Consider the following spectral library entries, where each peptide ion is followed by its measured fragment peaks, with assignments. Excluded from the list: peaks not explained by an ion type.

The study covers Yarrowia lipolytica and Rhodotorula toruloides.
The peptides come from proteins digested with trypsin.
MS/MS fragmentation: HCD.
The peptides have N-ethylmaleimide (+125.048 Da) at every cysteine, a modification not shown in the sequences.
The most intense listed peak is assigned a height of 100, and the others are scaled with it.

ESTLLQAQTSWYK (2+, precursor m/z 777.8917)
[129.101, 4] = y1-H2O+
[130.086, 3] = y1-NH3+
[147.112, 10] = y1+
[187.143, 7] = internal-TL-CO
[189.086, 4] = a2+
[199.071, 5] = b2-H2O+
[199.180, 3] = internal-LL-CO
[215.138, 8] = internal-TL
[217.081, 3] = b2+
[227.175, 3] = internal-LL
[242.149, 5] = internal-LQ
[284.160, 5] = internal-STL-H2O
[300.118, 37] = b3-H2O+
[302.171, 3] = internal-STL
[310.175, 16] = y2+
[318.129, 19] = b3+
[403.219, 7] = a4+
[413.203, 37] = b4-H2O+
[415.256, 3] = internal-STLL
[431.213, 14] = b4+
[496.255, 11] = y3+
[497.246, 3] = y8-H2O++
[516.303, 7] = a5+
[526.286, 12] = b5-H2O+
[544.299, 6] = b5+
[562.790, 4] = y9++
[583.287, 17] = y4+
[654.345, 3] = b6-H2O+
[660.850, 5] = y11-H2O++
[684.333, 21] = y5+
[725.383, 6] = b7-H2O+
[794.383, 3] = y6-H2O+
[795.366, 6] = y6-NH3+
[812.393, 26] = y6+
[883.431, 78] = y7+
[993.478, 10] = y8-H2O+
[994.462, 30] = y8-NH3+
[1011.488, 100] = y8+
[1107.543, 6] = y9-NH3+
[1124.572, 81] = y9+
[1237.658, 18] = y10+
[1338.705, 6] = y11+
Confidence in the match: 99%

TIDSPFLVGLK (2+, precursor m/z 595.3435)
[147.112, 2] = y1+
[187.143, 100] = a2+
[203.065, 2] = internal-DS
[215.137, 19] = b2+
[229.117, 1] = internal-ID
[245.127, 1] = internal-PF
[317.217, 6] = y3+
[330.164, 6] = b3+
[358.211, 2] = internal-PFL
[387.247, 2] = y7++
[416.284, 4] = y4+
[417.195, 2] = b4+
[430.763, 1] = y8++
[447.185, 2] = internal-DSPF
[529.368, 2] = y5+
[586.335, 1] = precursor-H2O++
[627.382, 1] = internal-PFLVGL
[676.433, 1] = y6+
[773.489, 18] = y7+
[860.520, 15] = y8+
[957.537, 6] = y9-H2O+
[975.546, 94] = y9+
[1088.637, 1] = y10+
Confidence in the match: 99%

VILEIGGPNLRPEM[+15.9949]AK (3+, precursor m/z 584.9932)
[129.101, 2] = y1-H2O+
[147.112, 2] = y1+
[185.164, 44] = a2+
[199.179, 4] = internal-IL-CO
[201.122, 3] = y2-NH3+
[213.158, 30] = b2+
[215.138, 10] = internal-LE-CO
[218.149, 2] = y2+
[227.174, 3] = internal-IL
[243.133, 15] = internal-LE
[326.242, 6] = b3+
[356.216, 4] = internal-ILE
[427.288, 3] = a4+
[455.285, 7] = b4+
[469.303, 1] = internal-ILEI
[514.276, 3] = y14+++
[532.795, 2] = y10-CH4SO++
[536.284, 5] = y9++
[561.305, 12] = y11-CH4SO++
[564.794, 12] = y10++
[591.280, 4] = y5+
[593.304, 57] = y11++
[617.848, 12] = y12-CH4SO++
[649.847, 62] = y12++
[682.368, 8] = y13-CH4SO++
[705.361, 8] = y13-H2O++
[714.368, 49] = y13++
[738.910, 21] = y14-CH4SO++
[747.376, 2] = y6+
[761.903, 3] = y14-H2O++
[770.909, 100] = y14++
[827.453, 5] = y15++
[1071.559, 2] = y9+
[1121.606, 2] = y11-CH4SO+
[1185.603, 5] = y11+
Confidence in the match: 99%